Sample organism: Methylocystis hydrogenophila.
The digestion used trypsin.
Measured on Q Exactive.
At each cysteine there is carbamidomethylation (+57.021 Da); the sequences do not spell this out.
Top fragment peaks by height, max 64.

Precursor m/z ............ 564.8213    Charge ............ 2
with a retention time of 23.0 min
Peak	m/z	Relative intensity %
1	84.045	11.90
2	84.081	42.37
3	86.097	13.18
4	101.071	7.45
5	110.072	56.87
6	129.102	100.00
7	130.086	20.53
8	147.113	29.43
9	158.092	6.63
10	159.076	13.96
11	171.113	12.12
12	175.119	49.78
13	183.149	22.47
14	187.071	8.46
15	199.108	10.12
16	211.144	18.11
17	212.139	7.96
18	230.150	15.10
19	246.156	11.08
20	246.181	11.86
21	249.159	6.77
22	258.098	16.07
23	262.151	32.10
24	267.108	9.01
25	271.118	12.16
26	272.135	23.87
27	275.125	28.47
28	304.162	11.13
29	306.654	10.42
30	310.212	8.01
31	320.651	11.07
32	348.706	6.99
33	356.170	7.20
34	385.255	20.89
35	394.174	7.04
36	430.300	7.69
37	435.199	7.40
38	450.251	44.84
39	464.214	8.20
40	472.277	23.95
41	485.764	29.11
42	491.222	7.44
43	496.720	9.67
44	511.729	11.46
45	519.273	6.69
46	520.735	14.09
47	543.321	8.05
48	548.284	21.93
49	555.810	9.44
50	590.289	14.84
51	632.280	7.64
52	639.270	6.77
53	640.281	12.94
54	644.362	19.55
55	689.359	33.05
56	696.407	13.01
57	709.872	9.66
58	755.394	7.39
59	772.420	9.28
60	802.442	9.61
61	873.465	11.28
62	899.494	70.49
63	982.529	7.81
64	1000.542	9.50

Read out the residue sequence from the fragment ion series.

A precursor at m/z 564.8213 with charge 2+ means a neutral mass of 1127.628 Da.

y-ion ladder, read starting at the C-terminus, from H2O plus a proton (19.018):
y1 175.119: +156.101 = R
y2 262.151: +87.032 = S
y4 491.222: +229.071 = possibly D + N
y5 590.289: +99.067 = V
y6 689.359: +99.070 = V
y7 802.442: +113.083 = L/I
y8 899.494: +97.052 = P
y9 1000.542: +101.048 = T
Subtracting the last y ion from MH+: 128.09 = K

The steps fix KTPLVV<229.071>SR, where a mass stands for residues that they leave open. Mass does not tell L from I, so L stands for either.

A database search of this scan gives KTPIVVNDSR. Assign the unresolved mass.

ND accounts for the 229.071 gap (calc. 229.070).
Whole peptide: calculated 1127.630 Da, measured 1127.628.

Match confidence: very high
Assignments:
m/z 899.494: y8
m/z 175.119: y1
m/z 450.251: y8++
m/z 84.081: imm(K-NH3)
m/z 689.359: y6
m/z 262.151: y2
m/z 230.150: b2
m/z 590.289: y5
m/z 86.097: imm(L/I)
m/z 802.442: y7
m/z 1000.542: y9
m/z 310.212: internal-PIV
m/z 212.139: b2-H2O
m/z 982.529: y9-H2O
m/z 491.222: y4
m/z 158.092: y1-NH3